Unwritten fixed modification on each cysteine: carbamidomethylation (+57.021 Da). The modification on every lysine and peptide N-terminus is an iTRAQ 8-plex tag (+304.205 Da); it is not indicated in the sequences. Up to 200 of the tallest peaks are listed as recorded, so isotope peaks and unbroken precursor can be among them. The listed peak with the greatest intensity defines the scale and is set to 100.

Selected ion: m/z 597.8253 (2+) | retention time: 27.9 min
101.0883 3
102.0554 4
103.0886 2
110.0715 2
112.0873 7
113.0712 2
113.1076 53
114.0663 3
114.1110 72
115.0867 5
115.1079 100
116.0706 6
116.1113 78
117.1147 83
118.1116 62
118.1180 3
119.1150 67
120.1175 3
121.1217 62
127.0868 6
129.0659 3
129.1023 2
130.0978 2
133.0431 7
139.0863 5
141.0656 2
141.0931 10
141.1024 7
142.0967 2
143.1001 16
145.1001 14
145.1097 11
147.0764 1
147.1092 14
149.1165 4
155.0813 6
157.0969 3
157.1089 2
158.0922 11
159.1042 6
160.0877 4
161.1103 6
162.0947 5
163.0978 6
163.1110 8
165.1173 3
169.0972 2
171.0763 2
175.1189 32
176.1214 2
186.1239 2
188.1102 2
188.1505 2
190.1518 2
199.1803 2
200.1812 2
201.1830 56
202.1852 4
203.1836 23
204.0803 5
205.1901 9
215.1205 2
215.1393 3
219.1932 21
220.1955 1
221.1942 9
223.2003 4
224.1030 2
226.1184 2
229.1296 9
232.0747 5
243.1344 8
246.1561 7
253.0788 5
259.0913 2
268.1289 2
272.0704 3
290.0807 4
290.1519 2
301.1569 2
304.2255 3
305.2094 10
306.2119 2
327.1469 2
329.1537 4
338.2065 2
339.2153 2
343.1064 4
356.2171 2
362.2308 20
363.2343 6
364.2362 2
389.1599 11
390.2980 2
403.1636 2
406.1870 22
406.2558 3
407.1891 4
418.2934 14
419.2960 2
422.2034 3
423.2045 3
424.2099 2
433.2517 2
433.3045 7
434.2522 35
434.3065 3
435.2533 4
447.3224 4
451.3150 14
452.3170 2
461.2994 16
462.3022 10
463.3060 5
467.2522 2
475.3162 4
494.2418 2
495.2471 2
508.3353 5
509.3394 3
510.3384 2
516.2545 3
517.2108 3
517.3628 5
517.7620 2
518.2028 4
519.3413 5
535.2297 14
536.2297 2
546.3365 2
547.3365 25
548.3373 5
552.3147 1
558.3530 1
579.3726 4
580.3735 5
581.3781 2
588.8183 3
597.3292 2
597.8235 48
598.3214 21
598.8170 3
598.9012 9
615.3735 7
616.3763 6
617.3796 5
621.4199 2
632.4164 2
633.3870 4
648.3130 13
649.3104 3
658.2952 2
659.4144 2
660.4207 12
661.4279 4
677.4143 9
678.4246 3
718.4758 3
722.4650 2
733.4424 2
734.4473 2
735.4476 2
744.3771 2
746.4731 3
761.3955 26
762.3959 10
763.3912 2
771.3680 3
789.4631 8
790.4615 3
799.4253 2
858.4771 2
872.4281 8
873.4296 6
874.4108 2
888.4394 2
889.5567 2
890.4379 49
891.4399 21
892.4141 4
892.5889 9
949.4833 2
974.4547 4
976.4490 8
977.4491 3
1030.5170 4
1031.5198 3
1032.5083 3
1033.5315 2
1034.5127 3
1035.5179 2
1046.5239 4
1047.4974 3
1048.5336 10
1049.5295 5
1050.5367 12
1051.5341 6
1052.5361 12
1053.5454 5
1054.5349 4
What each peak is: 175.1189 -> y1 | 246.1561 -> y2 | 406.1870 -> y3 | 535.2297 -> y4 | 648.3130 -> y5 | 761.3955 -> y6 | 434.2522 -> b1 | 547.3365 -> b2 | 660.4207 -> b3 | 789.4631 -> b4 | 949.4833 -> b5 | 157.1089 -> y1-H2O | 158.0922 -> y1-NH3 | 229.1296 -> y2-NH3 | 389.1599 -> y3-NH3 | 517.2108 -> y4-H2O | 518.2028 -> y4-NH3 | 744.3771 -> y6-NH3 | 406.2558 -> a1 | 519.3413 -> a2 | 588.8183 -> precursor-H2O(2+) | 597.8235 -> precursor(2+) | 338.2065 -> internal-LIE-H2O | 356.2171 -> internal-LIE | 403.1636 -> internal-IEC | 102.0554 -> immonium E | 112.0873 -> immonium R-NH3 | 133.0431 -> immonium C(cam) | 305.2094 -> tag ion | 113.1076 -> reporter | 114.1110 -> reporter | 115.1079 -> reporter | 116.1113 -> reporter | 117.1147 -> reporter | 118.1116 -> reporter | 118.1180 -> reporter | 119.1150 -> reporter | 120.1175 -> reporter | 121.1217 -> reporter | 176.1214 -> y1 iso1 | 306.2119 -> tag ion iso1 | 407.1891 -> y3 iso1 | 435.2533 -> b1 iso1 | 536.2297 -> y4 iso1 | 548.3373 -> b2 iso1 | 598.3214 -> precursor(2+) iso1 | 649.3104 -> y5 iso1 | 661.4279 -> b3 iso1 | 762.3959 -> y6 iso1 | 790.4615 -> b4 iso1
Matches:
* ELIECAR: high, 99%
Modified residues: only the fixed ones
Formula: C43[13C]7H87N14[15N]O16S
Intensity explained: 55%
Cleavages seen: 6 of 6
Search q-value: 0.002
Measured neutral mass: 1193.636 Da
Order not shown by the fragments: none

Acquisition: The specimen is from Homo sapiens. Conditions of this sample: material: uterosacral ligament connective tissue. The proteins had been digested by trypsin. Spectra from Q Exactive.